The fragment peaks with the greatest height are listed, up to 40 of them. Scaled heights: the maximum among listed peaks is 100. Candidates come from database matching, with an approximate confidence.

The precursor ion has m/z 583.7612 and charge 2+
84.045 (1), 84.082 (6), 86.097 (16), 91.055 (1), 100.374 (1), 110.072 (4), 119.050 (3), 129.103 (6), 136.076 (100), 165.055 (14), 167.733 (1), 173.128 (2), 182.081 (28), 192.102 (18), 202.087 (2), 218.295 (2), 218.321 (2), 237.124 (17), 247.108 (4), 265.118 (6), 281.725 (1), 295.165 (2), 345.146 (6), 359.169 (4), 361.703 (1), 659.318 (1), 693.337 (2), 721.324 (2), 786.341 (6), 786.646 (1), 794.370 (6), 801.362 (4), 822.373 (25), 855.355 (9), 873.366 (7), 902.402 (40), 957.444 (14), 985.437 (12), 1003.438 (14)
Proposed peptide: YTTGRDGAYY
Probability correct: 0.99
Lower-ranked matches: none
Chemical formula: C52H71N13O18
Theoretical neutral mass: 1165.5040 Da
Error: +3.3 ppm
Share of listed intensity explained: 69%
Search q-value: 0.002
Protein match: tRNA (34-2'-O)-methyltransferase regulator WDR6 (WDR6, Q9NNW5)
Protein positions: 583-592
Protein's organism: Homo sapiens
Matched peaks: Y immonium = 136.076 | y1 = 182.081 | a2 = 237.124 | b2-H2O = 247.108 | b2 = 265.118 | y2 = 345.146 | y7 = 801.362 | b8 = 822.373 | y8 = 902.402 | a9 = 957.444 | b9 = 985.437 | y9 = 1003.438

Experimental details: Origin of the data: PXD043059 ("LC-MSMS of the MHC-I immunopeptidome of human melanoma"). The sample was obtained from Homo sapiens. Sample details: extract: MHC class I immunoprecipitated peptides. Digestion enzyme: none used. Instrument: orbitrap.